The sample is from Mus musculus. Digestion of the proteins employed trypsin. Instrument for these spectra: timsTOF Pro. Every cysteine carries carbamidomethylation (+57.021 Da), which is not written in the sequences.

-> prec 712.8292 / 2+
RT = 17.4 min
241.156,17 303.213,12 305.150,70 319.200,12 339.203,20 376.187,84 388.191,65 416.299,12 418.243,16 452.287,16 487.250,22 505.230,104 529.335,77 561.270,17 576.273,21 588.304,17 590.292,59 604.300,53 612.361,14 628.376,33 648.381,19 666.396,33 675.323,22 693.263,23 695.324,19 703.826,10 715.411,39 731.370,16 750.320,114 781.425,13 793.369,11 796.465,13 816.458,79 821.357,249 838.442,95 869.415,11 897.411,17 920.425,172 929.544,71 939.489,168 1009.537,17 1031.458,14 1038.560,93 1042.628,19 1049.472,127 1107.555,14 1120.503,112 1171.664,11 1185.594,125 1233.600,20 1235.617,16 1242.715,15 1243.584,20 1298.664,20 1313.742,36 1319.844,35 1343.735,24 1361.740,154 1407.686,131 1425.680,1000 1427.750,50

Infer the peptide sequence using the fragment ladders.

Neutral precursor mass: 1423.644 Da, from m/z 712.8292 at charge 2+.

y series (read from the C-terminus; start 19.018, water plus a proton):
y2 303.213: +284.195 = a mass that would fit K + R
y3 418.243: +115.030 = D
y5 590.292: +172.049 = a mass that would fit D + G
y6 750.320: +160.028 = C(+57.02)
y7 821.357: +71.037 = A
y8 920.425: +99.068 = V
y9 1049.472: +129.047 = E
y10 1120.503: +71.031 = A
y11 1233.600: +113.097 = L/I
Interval from the last y ion to the full peptide (MH+): 191.05 = Y with the terminal +27.99

b fragments, read from the N-terminus, starting with one proton (1.007):
b(n) 305.150: +304.143 = a gap (residues unknown)
b(n) 376.187: +71.037 = A
b(n) 505.230: +129.043 = E
b(n) 604.300: +99.070 = V

These singly charged ions give only part of the sequence: [Formyl]-YLAEVAC<172.049>D<284.195>. Any L could be I.

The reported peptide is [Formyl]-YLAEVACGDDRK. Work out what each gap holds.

GD weighs 172.048, for the gap of 172.049.
RK weighs 284.196, for the gap of 284.195.
Its calculated mass is 1423.640 Da, and the precursor gives 1423.644.

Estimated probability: 0.90
Assigned peaks: 303.213 -> y2, 418.243 -> y3, 590.292 -> y5, 750.320 -> y6, 821.357 -> y7, 920.425 -> y8, 1049.472 -> y9, 1120.503 -> y10, 1233.600 -> y11, 305.150 -> b2, 376.187 -> b3, 505.230 -> b4, 604.300 -> b5, 1031.458 -> y9-H2O, 703.826 -> precursor-H2O(2+)